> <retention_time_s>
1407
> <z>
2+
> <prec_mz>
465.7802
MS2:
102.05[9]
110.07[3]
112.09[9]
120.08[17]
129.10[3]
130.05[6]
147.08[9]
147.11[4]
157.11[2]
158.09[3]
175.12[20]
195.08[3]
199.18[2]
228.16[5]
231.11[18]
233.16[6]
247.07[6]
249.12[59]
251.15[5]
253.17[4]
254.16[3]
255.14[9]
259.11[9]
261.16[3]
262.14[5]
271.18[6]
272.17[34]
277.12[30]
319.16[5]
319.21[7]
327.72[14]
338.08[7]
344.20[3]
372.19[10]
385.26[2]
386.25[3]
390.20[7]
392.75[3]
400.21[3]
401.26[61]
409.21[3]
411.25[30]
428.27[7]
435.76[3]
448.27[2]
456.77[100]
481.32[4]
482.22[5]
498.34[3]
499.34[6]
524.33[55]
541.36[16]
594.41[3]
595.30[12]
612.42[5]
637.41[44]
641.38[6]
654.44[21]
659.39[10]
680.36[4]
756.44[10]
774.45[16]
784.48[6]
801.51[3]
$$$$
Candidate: EFRLLPR
How sure: likely, 75%
Interpreted peaks:
- 456.77: prec-H2O^2
- 401.26: y6^2
- 249.12: a2
- 637.41: y5-NH3
- 272.17: y2
- 277.12: b2
- 654.44: y5
- 175.12: y1
- 120.08: imm(F)
- 327.72: y5^2
- 659.39: b5
- 756.44: b6
- 255.14: y2-NH3
- 112.09: imm(R-NH3)
- 102.05: a1
- 259.11: b2-H2O
- 319.21: y5-NH3^2
- 784.48: y6-NH3
- 641.38: b5-H2O
- 158.09: y1-NH3
- 392.75: y6-NH3^2
- 801.51: y6
- 254.16: y2-H2O
- 498.34: y4
- 157.11: y1-H2O
- 385.26: y3

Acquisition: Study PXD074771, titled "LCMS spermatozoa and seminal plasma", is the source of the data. Biological source: Equus caballus. Experimental condition: material: seminal plasma. Protease: trypsin. Fragmentation: HCD; instrument: Q Exactive HF.